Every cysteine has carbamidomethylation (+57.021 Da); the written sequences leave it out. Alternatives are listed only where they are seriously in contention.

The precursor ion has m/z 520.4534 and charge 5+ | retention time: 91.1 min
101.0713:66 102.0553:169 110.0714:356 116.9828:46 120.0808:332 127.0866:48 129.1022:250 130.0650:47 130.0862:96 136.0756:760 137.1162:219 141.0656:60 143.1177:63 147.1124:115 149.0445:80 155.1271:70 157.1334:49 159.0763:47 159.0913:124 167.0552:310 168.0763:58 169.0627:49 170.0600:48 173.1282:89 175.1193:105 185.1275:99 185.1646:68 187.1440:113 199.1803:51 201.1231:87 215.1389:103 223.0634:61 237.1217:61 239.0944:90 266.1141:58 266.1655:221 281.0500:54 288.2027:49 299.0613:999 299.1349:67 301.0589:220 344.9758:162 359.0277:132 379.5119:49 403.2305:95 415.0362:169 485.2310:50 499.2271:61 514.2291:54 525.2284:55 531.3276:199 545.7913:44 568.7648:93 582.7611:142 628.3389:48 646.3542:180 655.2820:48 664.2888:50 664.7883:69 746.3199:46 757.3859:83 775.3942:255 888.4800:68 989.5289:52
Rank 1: QGPGPSRDYSHYYTTIQ(+0.98)DLRDK
How sure: 90%
Mods: deamidation on Q17; Calculated monoisotopic mass: 2597.2146 Da; Share of listed intensity explained: 40%; Species: Homo sapiens; Measured neutral mass: 2597.231 Da; Residues whose order the peaks leave open: Q1-Y13, L19-D21
Matched peaks:
101.0713 66 a1
102.0553 169 ?
110.0714 356 imm(H)
116.9828 46 ?
120.0808 332 ?
127.0866 48 ?
129.1022 250 y1-H2O
130.0650 47 ?
130.0862 96 y1-NH3
136.0756 760 imm(Y)
137.1162 219 ?
141.0656 60 ?
143.1177 63 ?
147.1124 115 y1
149.0445 80 ?
155.1271 70 ?
157.1334 49 ?
159.0763 47 ?
159.0913 124 ?
167.0552 310 ?
168.0763 58 b2-H2O
169.0627 49 b2-NH3
170.0600 48 ?
173.1282 89 ?
175.1193 105 ?
185.1275 99 ?
185.1646 68 ?
187.1440 113 ?
199.1803 51 ?
201.1231 87 ?
215.1389 103 ?
223.0634 61 ?
237.1217 61 ?
239.0944 90 ?
266.1141 58 b3-NH3
266.1655 221 y4 2+
281.0500 54 ?
288.2027 49 ?
299.0613 999 ?
299.1349 67 ?
301.0589 220 ?
344.9758 162 ?
359.0277 132 ?
379.5119 49 ?
403.2305 95 ?
415.0362 169 ?
485.2310 50 ?
499.2271 61 ?
514.2291 54 b10-H2O 2+
525.2284 55 ?
531.3276 199 y4
545.7913 44 y9 2+
568.7648 93 ?
582.7611 142 b11-H2O 2+
628.3389 48 y5-H2O
646.3542 180 y5
655.2820 48 ?
664.2888 50 b12-H2O 2+
664.7883 69 b12-NH3 2+
746.3199 46 b13-NH3 2+
757.3859 83 y6-H2O
775.3942 255 y6
888.4800 68 y7
989.5289 52 y8

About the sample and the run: The sample analysed here came from Homo sapiens. Conditions of this sample: material: breast tumour tissue (FFPE) spiked with super-SILAC mix. Digest: trypsin. For these spectra the fragmentation method was HCD.